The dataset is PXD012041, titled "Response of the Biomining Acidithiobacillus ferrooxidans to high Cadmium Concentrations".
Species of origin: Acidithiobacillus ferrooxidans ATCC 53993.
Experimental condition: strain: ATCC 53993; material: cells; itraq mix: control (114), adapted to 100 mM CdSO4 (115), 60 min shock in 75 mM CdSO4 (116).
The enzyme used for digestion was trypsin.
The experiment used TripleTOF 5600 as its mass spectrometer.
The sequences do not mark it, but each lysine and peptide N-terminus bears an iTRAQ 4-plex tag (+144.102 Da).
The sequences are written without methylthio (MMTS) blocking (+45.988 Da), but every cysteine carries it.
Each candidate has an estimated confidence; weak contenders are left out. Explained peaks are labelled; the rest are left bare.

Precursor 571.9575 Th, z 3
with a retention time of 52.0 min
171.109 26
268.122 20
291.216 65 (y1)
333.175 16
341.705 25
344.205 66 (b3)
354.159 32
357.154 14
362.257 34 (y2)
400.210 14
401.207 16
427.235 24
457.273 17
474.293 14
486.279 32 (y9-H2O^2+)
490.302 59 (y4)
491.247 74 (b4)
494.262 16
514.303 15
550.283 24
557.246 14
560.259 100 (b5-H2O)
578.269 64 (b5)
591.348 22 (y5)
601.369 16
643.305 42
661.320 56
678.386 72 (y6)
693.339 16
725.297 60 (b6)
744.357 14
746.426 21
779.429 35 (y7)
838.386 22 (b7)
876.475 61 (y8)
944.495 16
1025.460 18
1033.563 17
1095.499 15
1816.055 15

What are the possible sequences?
AAGM(ox)SM(ox)IPTSTGAAK
Reliability: 0.99

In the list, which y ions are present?
y1, y2, y4, y5, y6, y7 and y8.

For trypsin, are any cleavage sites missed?
There are none.